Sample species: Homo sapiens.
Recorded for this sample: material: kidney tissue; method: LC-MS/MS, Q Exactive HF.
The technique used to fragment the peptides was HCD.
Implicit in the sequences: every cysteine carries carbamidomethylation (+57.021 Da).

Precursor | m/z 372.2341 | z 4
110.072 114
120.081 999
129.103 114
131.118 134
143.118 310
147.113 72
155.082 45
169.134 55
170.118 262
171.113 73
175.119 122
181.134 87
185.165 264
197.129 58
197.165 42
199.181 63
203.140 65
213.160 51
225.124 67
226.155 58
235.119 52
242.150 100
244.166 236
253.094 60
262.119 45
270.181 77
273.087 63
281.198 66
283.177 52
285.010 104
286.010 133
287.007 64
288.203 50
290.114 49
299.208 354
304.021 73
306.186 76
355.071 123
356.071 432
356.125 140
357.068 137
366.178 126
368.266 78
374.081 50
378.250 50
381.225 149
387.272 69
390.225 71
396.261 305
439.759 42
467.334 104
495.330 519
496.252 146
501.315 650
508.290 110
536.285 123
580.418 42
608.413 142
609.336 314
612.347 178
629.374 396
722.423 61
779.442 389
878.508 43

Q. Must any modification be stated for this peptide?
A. No, none.

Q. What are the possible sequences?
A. KGIPVLVGLLDHPK (very high, 99%)

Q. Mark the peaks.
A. 110.072 = imm(H), 129.103 = y1-18, 147.113 = y1, 226.155 = y2-18, 244.166 = y2, 270.181 = int. LVG, 281.198 = b3-18, 299.208 = b3, 366.178 = int. LDH, 368.266 = a4, 378.250 = b4-18, 381.225 = y3, 390.225 = y7^2+, 396.261 = b4, 439.759 = y8^2+, 467.334 = a5, 495.330 = b5, 496.252 = y4, 580.418 = a6, 608.413 = b6, 609.336 = y5, 722.423 = y6, 779.442 = y7, 878.508 = y8

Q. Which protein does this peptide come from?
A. Catenin delta-1 (CTNND1, O60716), residues 408 to 421.

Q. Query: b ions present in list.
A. b3, b4, b5 and b6.

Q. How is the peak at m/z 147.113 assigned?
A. At m/z 147.113: y1, corresponding to the last residue (K), charge 1+.

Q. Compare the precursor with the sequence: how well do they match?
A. We calculate m/z 372.2342, so the error is -0.4 ppm.